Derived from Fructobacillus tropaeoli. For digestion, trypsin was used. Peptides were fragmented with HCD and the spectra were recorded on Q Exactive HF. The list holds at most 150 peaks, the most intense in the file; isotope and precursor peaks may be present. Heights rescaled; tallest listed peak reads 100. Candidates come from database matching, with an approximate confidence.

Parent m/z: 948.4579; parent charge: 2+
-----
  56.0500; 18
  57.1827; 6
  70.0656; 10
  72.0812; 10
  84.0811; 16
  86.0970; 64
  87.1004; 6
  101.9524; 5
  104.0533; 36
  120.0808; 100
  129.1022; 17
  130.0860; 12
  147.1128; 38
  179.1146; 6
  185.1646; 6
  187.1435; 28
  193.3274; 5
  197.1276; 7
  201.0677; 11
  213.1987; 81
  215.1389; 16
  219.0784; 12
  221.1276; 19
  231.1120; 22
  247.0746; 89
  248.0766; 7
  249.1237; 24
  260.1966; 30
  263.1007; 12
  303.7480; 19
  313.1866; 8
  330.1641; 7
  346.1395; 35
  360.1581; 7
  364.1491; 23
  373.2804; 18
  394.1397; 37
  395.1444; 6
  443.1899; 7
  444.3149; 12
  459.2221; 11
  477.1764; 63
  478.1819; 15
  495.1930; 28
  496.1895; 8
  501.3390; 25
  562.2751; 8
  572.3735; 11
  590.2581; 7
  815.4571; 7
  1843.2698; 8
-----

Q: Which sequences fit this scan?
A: MDFTIDETQDQAGAIIK
Chance of being right: 0.99

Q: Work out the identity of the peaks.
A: K-NH3 immonium at 84.0811, L/I immonium at 86.0970, L/I immonium isotope at 87.1004, M immonium at 104.0533, F immonium at 120.0808, y1-H2O at 129.1022, y1-NH3 at 130.0860, y1 at 147.1128, int TI-CO at 187.1435, int TI-H2O at 197.1276, int TI at 215.1389, a2 at 219.0784, int FT-CO at 221.1276, int FT-H2O at 231.1120, b2 at 247.0746, b2 isotope at 248.0766, int FT at 249.1237, y2 at 260.1966, int DF at 263.1007, int AGAI at 313.1866, int TID at 330.1641, int DFT-H2O at 346.1395, int DFT at 364.1491, y3 at 373.2804, b3 at 394.1397, b3 isotope at 395.1444, int QDQA at 443.1899, y4 at 444.3149, b4-H2O at 477.1764, b4-H2O isotope at 478.1819, b4 at 495.1930, y5 at 501.3390, y6 at 572.3735, b5-H2O at 590.2581, y8 at 815.4571

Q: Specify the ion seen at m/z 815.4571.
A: The signal at m/z 815.4571 corresponds to y8, namely the last 8 residues (DQAGAIIK), charge 1+.